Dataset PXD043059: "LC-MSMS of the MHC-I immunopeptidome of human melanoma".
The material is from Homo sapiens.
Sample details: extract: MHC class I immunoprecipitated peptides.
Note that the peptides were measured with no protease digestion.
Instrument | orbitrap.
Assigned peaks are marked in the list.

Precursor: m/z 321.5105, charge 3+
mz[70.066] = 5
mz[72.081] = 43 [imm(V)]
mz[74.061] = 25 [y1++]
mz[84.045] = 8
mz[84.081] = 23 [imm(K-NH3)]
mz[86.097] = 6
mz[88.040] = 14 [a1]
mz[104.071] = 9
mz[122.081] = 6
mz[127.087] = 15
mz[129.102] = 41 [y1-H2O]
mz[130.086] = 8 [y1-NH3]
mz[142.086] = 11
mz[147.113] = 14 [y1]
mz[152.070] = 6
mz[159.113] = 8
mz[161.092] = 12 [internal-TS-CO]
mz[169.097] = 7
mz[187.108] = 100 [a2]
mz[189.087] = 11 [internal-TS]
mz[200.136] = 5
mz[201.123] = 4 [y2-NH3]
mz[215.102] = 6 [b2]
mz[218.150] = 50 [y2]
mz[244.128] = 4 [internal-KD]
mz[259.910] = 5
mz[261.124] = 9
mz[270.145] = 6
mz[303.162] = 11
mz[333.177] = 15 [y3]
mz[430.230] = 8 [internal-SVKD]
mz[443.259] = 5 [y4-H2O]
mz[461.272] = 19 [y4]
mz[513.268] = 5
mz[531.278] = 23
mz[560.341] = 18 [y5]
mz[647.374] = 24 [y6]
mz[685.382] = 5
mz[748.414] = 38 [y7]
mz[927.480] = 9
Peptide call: DVTSVKDAK
ID confidence: 99%
Calculated mass: 961.5080 Da
Precursor mass error: +1.7 ppm
Share of listed intensity explained: 75%
Bond coverage: 7 of 8
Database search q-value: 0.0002
Organism: Homo sapiens
Residues whose order the peaks leave open: D1-V2